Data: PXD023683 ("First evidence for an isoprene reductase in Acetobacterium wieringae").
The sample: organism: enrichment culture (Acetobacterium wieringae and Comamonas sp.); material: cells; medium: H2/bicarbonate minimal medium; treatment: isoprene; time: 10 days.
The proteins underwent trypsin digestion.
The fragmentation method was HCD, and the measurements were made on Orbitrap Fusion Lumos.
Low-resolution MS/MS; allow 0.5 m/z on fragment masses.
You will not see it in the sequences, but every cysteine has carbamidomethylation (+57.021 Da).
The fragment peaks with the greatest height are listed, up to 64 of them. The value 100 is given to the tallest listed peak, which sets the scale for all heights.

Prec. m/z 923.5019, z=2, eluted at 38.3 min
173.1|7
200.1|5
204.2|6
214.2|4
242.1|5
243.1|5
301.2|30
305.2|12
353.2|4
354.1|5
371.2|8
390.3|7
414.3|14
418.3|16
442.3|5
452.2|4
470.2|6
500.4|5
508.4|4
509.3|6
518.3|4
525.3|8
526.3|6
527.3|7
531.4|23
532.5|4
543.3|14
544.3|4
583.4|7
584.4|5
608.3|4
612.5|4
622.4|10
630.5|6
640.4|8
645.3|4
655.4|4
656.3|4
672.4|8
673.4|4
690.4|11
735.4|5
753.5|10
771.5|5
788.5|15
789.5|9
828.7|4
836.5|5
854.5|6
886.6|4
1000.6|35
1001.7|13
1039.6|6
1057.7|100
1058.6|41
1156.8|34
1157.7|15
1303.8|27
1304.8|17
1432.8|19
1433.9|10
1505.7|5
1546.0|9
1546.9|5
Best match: TAQLEFVGPDGTVILTGK (prob. 99%)
Modified residues: none; Intensity explained: 69%; Measured neutral mass: 1844.989 Da; Residues the ladder does not order: T1-A2, G11-T12, G17-K18
Fragment ions:
ion	m/z
y2	204.2
y3	305.2
y4	418.3
y5	531.4
y6	630.5
y8	788.5
y9²⁺	452.2
y10	1000.6
y11	1057.7
y12	1156.8
y13	1303.8
y14	1432.8
y15	1546.0
b2	173.1
b3	301.2
b4	414.3
b5	543.3
b6	690.4
b7	789.5
y6-H2O	612.5
y9-NH3	886.6
y11-H2O	1039.6
b5-H2O	525.3
b6-H2O	672.4
y5 13C	532.5
b5 13C	544.3
y10 13C	1001.7
y12 13C	1157.7
y13 13C	1304.8
y14 13C	1433.9
y15 13C	1546.9